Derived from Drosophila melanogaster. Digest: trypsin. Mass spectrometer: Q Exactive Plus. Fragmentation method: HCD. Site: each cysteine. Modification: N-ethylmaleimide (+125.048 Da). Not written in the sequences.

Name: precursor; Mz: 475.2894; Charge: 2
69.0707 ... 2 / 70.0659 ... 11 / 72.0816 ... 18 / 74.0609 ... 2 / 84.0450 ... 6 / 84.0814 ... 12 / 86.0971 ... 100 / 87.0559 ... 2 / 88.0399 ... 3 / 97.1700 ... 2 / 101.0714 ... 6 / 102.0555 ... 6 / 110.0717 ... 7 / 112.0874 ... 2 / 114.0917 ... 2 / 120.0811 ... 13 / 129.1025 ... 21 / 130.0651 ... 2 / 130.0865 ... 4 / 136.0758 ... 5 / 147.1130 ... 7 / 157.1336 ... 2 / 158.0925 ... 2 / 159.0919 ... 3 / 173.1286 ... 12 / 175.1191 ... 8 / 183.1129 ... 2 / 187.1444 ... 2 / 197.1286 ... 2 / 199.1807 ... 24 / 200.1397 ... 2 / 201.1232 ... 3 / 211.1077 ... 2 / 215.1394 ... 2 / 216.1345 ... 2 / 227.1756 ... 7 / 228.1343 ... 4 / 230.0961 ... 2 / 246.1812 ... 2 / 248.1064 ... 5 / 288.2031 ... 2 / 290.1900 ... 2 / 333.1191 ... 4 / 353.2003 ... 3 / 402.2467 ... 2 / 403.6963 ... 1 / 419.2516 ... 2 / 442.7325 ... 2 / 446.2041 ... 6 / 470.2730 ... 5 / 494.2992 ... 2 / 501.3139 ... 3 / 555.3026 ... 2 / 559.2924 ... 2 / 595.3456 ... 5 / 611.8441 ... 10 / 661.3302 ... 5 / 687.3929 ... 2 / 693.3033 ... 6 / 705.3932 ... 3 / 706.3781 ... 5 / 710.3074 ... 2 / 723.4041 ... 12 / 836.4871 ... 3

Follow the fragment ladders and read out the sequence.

Precursor at m/z 475.2894 and 2+, hence neutral mass 948.564 Da.

y series (read from the C-terminus; start 19.018, water plus a proton):
y1 147.1130: +128.0952 = K
y2 246.1812: +99.0682 = V
y4 494.2992: +248.1180 = perhaps F + T (order unknown)
y5 595.3456: +101.0464 = T
y6 723.4041: +128.0585 = Q
y7 836.4871: +113.0830 = L/I
Remainder from the last y ion to MH+: 113.08 = L/I

These steps get as far as LLQT{248.1180}VK, leaving the gaps open. Read L as L or I.

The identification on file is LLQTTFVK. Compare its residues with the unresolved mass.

248.1180 Da is TF, whose residues add up to 248.116.
Whole peptide: calculated 948.564 Da, measured 948.564.

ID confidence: confident
Matched peaks:
72.08: imm(V)
74.06: imm(T)
84.05: imm(Q-NH3)
84.08: imm(K-NH3)
86.10: imm(L/I)
101.07: imm(Q)
120.08: imm(F)
129.10: y1-H2O
130.09: y1-NH3
147.11: y1
199.18: a2
227.18: b2
246.18: y2
353.20: y6-H2O^2
494.30: y4
595.35: y5
705.39: y6-H2O
706.38: y6-NH3
723.40: y6
836.49: y7